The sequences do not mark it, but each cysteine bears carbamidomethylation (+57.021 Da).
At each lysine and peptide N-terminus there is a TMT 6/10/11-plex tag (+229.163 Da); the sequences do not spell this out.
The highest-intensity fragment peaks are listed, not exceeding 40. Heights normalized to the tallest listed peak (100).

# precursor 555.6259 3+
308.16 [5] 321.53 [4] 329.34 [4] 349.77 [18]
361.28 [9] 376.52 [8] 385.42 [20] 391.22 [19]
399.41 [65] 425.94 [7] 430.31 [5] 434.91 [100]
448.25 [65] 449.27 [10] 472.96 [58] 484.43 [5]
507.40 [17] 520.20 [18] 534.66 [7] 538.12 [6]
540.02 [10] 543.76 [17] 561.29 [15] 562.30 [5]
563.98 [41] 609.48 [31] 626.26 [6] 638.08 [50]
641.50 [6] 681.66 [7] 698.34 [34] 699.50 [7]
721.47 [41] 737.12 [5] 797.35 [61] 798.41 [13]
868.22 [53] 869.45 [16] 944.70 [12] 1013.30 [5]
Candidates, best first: {"VTGPGGVFCIGSER": "high"}
Modifications: only the fixed ones
Monoisotopic mass: 1663.8555 Da
Precursor mass error: +0.2 ppm
Intensity explained: 81%
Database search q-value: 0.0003
Source protein: Protein lin-28 homolog A (LIN28A, Q9H9Z2)
Residues: 109-122
Species: Homo sapiens
Precursor neutral mass: 1663.856 Da
Residues whose order the peaks leave open: T2-G5, E13-R14
Explained peaks: {"b1": 329.34, "b6++": 349.77, "y6++": 361.28, "y3": 391.22, "b7++": 399.41, "y7-H2O++": 425.94, "y7++": 434.91, "y4": 448.25, "y4 M+1": 449.27, "b8++": 472.96, "y8++": 484.43, "b9-H2O++": 543.76, "y5": 561.29, "y5 M+1": 562.30, "b10++": 609.48, "b11++": 638.08, "b5": 641.50, "b12++": 681.66, "b6": 698.34, "b6 M+1": 699.50, "y6": 721.47, "b13-H2O++": 737.12, "b7": 797.35, "b7 M+1": 798.41, "y7": 868.22, "b8": 944.70}

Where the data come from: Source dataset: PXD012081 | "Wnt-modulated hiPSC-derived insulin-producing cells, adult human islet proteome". The analysed material came from Homo sapiens. Recorded for this sample: run type: fraction series; material: hiPSC-derived pancreatic endocrine cells and adult pancreatic islets (mixed in TMT pool); extract: basic pH reversed-phase peptide fraction. The proteins underwent trypsin digestion. These are CID spectra acquired on Orbitrap Fusion. Fragment tolerance: 0.5 m/z.